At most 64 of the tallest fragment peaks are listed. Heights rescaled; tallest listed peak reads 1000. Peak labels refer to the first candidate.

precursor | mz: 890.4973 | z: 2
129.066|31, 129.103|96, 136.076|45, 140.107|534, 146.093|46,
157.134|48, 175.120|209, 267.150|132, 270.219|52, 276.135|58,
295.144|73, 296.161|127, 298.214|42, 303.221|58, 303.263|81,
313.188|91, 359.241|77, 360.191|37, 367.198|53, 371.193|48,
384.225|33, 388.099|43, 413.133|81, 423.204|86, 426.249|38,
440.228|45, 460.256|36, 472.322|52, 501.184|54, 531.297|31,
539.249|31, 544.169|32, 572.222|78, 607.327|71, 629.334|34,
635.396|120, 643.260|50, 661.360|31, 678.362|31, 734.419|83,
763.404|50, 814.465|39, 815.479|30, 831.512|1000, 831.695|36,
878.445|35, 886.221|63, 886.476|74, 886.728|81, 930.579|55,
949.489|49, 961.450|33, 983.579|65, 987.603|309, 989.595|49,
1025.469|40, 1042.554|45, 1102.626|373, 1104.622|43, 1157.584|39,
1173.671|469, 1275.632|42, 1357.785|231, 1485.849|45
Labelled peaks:
175.12 y1 +R
359.24 y2 +K(+56.03)
472.32 y3 +L
635.40 y4 +Y
831.51 y6 +PV
930.58 y7 +V
987.60 y8 +G
1102.63 y9 +D
1173.67 y10 +A
1357.79 y11 +K(+56.03)
1485.85 y12 +Q
295.14 b2 +FF
423.20 b3 +Q
607.33 b4 +K(+56.03)
678.36 b5 +A
949.49 b8 +DGV
734.42 y12-H2O++
267.15 a2
270.22 internal-LK(+56.03)-CO
276.14 internal-FQ
298.21 internal-LK(+56.03)
313.19 internal-QK(+56.03)
360.19 internal-PVY
371.19 internal-K(+56.03)AD
384.23 internal-QK(+56.03)A
460.26 internal-FQK(+56.03)
531.30 internal-FQK(+56.03)A
136.08 imm Y
What it could be:
- FFQK(+56.03)ADGVPVYLK(+56.03)R [0.90]
Modifications: propionylation on K4 and propionylation on K13; Mass error: +4.6 ppm; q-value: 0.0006; Source protein: Cytochrome c oxidase subunit 7A2-like, mitochondrial (COX7A2L, O14548); Protein positions: 66-79; Species: Homo sapiens; Measured neutral mass: 1778.980 Da

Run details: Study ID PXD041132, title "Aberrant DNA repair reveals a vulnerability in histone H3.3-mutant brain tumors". This one is from Homo sapiens. Conditions of this sample: strain: U2OS; material: cells (histone gel bands from total extract). Protease: trypsin. Acquisition: HCD on Q Exactive HF.